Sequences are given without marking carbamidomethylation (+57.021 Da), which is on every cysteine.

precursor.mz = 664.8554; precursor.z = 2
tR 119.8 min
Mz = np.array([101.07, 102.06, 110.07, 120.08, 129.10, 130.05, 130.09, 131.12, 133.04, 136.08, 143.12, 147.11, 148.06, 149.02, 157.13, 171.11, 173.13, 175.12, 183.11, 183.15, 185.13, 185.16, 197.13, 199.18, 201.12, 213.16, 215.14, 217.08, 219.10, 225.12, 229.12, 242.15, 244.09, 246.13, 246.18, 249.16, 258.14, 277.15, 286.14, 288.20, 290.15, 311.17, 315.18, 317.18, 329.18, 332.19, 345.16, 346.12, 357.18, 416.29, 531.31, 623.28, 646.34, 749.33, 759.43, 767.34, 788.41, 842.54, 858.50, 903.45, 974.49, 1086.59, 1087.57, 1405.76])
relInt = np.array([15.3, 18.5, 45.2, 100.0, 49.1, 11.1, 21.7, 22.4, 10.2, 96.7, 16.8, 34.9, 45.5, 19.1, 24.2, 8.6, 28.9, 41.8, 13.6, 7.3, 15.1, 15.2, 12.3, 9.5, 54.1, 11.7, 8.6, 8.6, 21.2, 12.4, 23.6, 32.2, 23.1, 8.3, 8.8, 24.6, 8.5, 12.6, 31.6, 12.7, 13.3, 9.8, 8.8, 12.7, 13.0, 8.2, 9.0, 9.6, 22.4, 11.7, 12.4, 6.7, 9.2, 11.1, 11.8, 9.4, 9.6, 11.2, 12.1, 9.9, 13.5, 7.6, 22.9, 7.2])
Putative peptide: LQLAN[+0.9840]EIEEIR
Match confidence: probable, 85%
Competing matches: n/a
Modified residues: deamidation on N5; Calculated monoisotopic mass: 1327.6983 Da; Cleavages seen: 6 of 10; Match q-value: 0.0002
Peak labels:
mz,ion
175.12,y1
288.20,y2
788.41,y6
903.45,y7
974.49,y8
1087.57,y9
242.15,b2
225.12,b2-NH3
101.07,imm Q
102.06,imm E

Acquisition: Sample origin: Schistosoma mansoni. Conditions of this sample: material: male posterior third (back end); time: adult, 45 days after mouse infection; sex: male. The digest was prepared with trypsin.